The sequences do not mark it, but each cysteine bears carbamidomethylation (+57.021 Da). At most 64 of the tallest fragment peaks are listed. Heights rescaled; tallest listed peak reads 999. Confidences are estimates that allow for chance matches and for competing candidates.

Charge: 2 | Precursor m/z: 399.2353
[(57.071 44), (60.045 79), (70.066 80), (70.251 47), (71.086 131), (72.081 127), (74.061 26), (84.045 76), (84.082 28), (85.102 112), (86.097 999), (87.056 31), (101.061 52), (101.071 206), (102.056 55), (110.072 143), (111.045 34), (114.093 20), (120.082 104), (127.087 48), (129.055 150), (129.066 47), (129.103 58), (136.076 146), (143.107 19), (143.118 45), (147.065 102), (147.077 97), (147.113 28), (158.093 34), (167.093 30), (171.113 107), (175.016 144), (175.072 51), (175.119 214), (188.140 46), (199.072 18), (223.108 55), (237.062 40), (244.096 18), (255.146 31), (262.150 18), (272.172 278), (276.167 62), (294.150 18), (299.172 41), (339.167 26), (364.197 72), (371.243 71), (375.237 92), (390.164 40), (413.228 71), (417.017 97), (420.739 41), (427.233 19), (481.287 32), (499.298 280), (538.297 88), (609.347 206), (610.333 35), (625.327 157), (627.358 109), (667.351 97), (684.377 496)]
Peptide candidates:
#1 LGQQVPR (firm, 99%)
Modifications: none | Calculated mass: 796.4555 Da | Error: +0.6 ppm | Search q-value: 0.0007 | Order not shown by the fragments: none
Peak assignments: {"immonium P": 70.066, "immonium V": 72.081, "immonium Q-NH3": 84.045, "immonium L/I": 86.097, "immonium Q": 101.071, "a2": 143.118, "y1-NH3": 158.093, "b2": 171.113, "y1": 175.119, "y2-NH3": 255.146, "y2": 272.172, "b3": 299.172, "y3": 371.243, "b4": 427.233, "y4-H2O": 481.287, "y4": 499.298, "y5-NH3": 610.333, "y5": 627.358, "y6-NH3": 667.351, "y6": 684.377}

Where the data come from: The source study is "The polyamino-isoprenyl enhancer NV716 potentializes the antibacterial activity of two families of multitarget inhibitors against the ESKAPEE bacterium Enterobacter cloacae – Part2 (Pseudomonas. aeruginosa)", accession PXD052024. The sample comes from Pseudomonas aeruginosa BWHPSA046. Lysate (1 mg/mL) incubated with CyC32yne 200 µM or DMSO overnight; click reaction with desthiobiotin-PEG3-azide; acetone precipitation; streptavidin enrichment; in-gel trypsin digestion; nanoLC-MS/MS on Q Exactive Plus (HCD). The sample: strain: PAO1; material: total cell lysate; extract: streptavidin enrichment of desthiobiotin-clicked proteins. The digesting enzyme was trypsin. MS used: Q Exactive Plus. These are deconvoluted peaks, so an ion of higher charge, the precursor included, can appear at its 1+ m/z.